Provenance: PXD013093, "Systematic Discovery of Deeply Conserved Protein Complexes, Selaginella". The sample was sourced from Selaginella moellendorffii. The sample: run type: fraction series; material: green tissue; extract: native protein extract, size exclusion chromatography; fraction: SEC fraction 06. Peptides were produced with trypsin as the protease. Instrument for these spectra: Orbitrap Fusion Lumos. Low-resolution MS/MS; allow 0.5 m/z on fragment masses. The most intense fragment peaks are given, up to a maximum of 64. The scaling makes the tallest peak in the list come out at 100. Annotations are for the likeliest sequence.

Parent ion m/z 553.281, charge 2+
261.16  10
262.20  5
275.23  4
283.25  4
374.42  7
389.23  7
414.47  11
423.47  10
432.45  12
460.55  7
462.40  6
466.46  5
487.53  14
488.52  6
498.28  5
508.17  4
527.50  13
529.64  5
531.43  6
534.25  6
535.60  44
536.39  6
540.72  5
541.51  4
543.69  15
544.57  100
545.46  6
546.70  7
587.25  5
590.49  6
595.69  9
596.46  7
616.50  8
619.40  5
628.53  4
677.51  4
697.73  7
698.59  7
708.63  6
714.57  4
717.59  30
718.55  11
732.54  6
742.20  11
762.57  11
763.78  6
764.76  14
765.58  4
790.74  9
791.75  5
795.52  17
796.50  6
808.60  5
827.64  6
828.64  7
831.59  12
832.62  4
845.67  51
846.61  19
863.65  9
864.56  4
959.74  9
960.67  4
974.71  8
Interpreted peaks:
544.57: precursor-H2O++
845.67: y7
717.59: y6
846.61: y7 iso1
487.53: y4
831.59: b7
414.47: y7-H2O++
718.55: y6 iso1
261.16: b2
423.47: y7++
959.74: b8
616.50: y5
974.71: y8
374.42: y3
389.23: b3
828.64: y7-NH3
827.64: y7-H2O
462.40: a4
732.54: b6
488.52: y4 iso1
619.40: b5
832.62: b7 iso1
960.67: b8 iso1
714.57: b6-H2O
Assignment: MEQTELVQK (prob. 99%)
Modifications: none | Explained intensity: 53% | Cleavages seen: 8 of 8 | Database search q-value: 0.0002 | Observed mass: 1104.547 Da | Residues whose order the peaks leave open: none